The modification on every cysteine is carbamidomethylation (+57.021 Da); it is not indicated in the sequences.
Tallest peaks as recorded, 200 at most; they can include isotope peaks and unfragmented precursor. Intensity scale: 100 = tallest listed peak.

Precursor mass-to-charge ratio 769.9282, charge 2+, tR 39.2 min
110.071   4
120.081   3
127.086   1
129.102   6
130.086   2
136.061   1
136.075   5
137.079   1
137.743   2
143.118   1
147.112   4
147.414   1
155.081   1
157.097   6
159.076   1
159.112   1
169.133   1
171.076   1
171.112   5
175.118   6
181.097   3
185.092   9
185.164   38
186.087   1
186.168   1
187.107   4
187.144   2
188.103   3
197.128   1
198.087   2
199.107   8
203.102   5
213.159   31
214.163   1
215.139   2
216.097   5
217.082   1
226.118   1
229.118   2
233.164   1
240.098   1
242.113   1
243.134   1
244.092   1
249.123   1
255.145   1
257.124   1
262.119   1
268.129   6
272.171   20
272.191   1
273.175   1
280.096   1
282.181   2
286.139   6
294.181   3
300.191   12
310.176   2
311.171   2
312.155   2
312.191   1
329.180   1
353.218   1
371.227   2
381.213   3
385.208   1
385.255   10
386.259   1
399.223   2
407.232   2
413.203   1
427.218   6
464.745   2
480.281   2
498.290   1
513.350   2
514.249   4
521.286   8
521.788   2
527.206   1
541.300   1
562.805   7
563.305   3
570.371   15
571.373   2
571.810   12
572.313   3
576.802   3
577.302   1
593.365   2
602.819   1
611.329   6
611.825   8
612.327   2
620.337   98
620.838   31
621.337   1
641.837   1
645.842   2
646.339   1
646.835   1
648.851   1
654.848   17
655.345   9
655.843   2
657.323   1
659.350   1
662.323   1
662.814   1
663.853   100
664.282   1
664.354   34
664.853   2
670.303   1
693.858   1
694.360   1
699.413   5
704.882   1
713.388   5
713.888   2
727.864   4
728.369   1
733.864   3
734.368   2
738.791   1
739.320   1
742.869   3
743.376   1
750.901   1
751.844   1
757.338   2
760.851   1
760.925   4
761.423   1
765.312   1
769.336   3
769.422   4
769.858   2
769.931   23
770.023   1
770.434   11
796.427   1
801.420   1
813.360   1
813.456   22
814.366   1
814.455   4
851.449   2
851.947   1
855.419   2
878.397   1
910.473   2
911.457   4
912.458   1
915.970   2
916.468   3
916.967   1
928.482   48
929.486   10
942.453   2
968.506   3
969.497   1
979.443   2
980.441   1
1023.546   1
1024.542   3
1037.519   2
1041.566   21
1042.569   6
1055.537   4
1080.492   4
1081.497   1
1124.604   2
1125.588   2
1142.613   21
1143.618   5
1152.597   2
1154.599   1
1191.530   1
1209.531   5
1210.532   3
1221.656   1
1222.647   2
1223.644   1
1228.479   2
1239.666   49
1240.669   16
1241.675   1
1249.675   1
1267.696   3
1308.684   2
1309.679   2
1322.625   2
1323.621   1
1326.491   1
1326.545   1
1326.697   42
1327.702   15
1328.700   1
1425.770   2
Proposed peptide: LVSPTIDNEGKLPR (very high, 99%)
Modifications: none; Calculated mass: 1537.8464 Da; Mass error: -3.0 ppm; Explained intensity: 84%; Cleavages seen: 13 of 13; Precursor neutral mass: 1537.842 Da; Stretches of unproven order: none
Explained peaks: 175.118 (y1), 272.171 (y2), 385.255 (y3), 513.350 (y4), 570.371 (y5), 699.413 (y6), 813.456 (y7), 407.232 (y7(2+)), 928.482 (y8), 464.745 (y8(2+)), 1041.566 (y9), 521.286 (y9(2+)), 1142.613 (y10), 571.810 (y10(2+)), 1239.666 (y11), 620.337 (y11(2+)), 1326.697 (y12), 663.853 (y12(2+)), 1425.770 (y13), 713.388 (y13(2+)), 213.159 (b2), 300.191 (b3), 498.290 (b5), 1154.599 (b11), 1267.696 (b12), 255.145 (y2-NH3), 796.427 (y7-NH3), 910.473 (y8-H2O), 911.457 (y8-NH3), 1023.546 (y9-H2O), 1024.542 (y9-NH3), 1124.604 (y10-H2O), 1125.588 (y10-NH3), 562.805 (y10-H2O(2+)), 1221.656 (y11-H2O), 1222.647 (y11-NH3), 611.329 (y11-H2O(2+)), 611.825 (y11-NH3(2+)), 1308.684 (y12-H2O), 654.848 (y12-H2O(2+)), 282.181 (b3-H2O), 480.281 (b5-H2O), 593.365 (b6-H2O), 1249.675 (b12-H2O), 185.164 (a2), 760.925 (p-H2O(2+)), 769.931 (p(2+)), 157.097 (SP-CO internal), 159.112 (VS-CO internal), 171.112 (PT-CO internal), 181.097 (PT-H2O internal), 185.092 (SP internal), 187.107 (VS internal), 187.144 (TI-CO internal), 197.128 (TI-H2O internal), 199.107 (PT internal), 215.139 (TI internal), 216.097 (NE-CO internal), 229.118 (ID internal), 244.092 (NE internal), 268.129 (SPT-H2O internal), 286.139 (SPT internal), 294.181 (PTI-H2O internal), 312.191 (PTI internal), 385.208 (VSPT internal), 399.223 (SPTI internal), 427.218 (PTID internal), 670.303 (PTIDNE internal), 186.168 (a2 iso1), 214.163 (b2 iso1), 273.175 (y2 iso1), 386.259 (y3 iso1), 521.788 (y9(2+) iso1), 563.305 (y10-H2O(2+) iso1), 571.373 (y5 iso1), 572.313 (y10(2+) iso1), 612.327 (y11-NH3(2+) iso1), 620.838 (y11(2+) iso1), 621.337 (y11(2+) iso2), 655.345 (y12-H2O(2+) iso1), 655.843 (y12-H2O(2+) iso2), 664.354 (y12(2+) iso1), 664.853 (y12(2+) iso2), 713.888 (y13(2+) iso1), 761.423 (p-H2O(2+) iso1), 770.434 (p(2+) iso1), 814.455 (y7 iso1), 912.458 (y8-NH3 iso1), 929.486 (y8 iso1), 1042.569 (y9 iso1), 1143.618 (y10 iso1), 1223.644 (y11-NH3 iso1), 1240.669 (y11 iso1), 1241.675 (y11 iso2), 1309.679 (y12-H2O iso1), 1327.702 (y12 iso1), 1328.700 (y12 iso2)

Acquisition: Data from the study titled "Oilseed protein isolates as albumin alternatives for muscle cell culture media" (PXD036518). The study tests bulk oilseed protein isolates from rapeseed, cottonseed and soybean as cheap replacements for recombinant albumin in serum-free media for bovine muscle stem cells. The isolates were characterized by shotgun proteomics to relate their protein composition to their function in culture. Recorded for this sample: organism: Brassica napus; material: rapeseed protein isolate; extract: alkaline extraction, acid precipitation, soluble at pH 7.2, ultrafiltration 3 kDa. Protein cleavage by trypsin. Fragmentation was carried out by HCD, with Orbitrap Exploris 480 as the instrument.